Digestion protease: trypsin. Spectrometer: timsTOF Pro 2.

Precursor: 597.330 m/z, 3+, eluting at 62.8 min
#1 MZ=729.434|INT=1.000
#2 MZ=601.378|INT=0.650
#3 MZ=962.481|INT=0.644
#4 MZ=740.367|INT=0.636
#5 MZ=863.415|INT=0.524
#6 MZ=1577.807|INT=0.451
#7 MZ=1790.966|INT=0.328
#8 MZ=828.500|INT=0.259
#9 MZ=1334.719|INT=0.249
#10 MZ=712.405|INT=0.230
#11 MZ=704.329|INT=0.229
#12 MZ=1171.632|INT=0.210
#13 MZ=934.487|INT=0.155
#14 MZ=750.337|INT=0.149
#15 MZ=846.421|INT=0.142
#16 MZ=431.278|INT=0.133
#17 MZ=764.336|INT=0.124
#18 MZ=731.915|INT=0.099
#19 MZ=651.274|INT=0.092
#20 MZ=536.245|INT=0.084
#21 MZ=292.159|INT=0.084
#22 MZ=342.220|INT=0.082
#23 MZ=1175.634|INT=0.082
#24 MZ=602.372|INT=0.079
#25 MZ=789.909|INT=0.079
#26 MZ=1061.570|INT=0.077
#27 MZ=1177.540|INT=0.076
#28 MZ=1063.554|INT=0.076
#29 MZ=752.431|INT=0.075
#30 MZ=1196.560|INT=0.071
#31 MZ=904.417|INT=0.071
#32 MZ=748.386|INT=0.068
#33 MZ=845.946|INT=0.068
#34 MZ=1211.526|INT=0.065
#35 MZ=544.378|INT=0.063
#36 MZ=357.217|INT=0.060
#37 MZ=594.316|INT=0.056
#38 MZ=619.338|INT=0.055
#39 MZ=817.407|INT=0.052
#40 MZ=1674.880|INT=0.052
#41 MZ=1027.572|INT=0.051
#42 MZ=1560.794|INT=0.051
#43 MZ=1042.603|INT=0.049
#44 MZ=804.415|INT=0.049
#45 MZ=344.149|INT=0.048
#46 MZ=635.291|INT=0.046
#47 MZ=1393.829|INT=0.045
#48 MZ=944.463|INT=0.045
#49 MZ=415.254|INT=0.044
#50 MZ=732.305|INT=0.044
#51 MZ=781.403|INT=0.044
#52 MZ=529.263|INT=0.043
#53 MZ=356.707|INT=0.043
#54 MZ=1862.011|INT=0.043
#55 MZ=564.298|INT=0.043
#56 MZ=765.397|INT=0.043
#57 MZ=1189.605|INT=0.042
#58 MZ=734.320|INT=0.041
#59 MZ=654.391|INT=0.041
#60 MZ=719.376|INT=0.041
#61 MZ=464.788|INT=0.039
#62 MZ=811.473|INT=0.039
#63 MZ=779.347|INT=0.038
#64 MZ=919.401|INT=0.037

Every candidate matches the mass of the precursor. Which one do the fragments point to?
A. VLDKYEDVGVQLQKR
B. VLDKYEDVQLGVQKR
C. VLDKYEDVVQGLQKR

VLDKYEDVVQGLQKR, option C.

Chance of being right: 99%
Peak annotations:
356.707  y6-NH3++
431.278  y3+
601.378  y5+
619.338  b5+
712.405  y6-NH3+
729.434  y6+
731.915  y12++
748.386  b6+
811.473  y7-NH3+
828.500  y7+
845.946  y14++
863.415  b7+
934.487  a8+
944.463  b8-H2O+
962.481  b8+
1042.603  y9+
1061.570  b9+
1171.632  y10+
1189.605  b10+
1334.719  y11+
1560.794  y13-NH3+
1577.807  y13+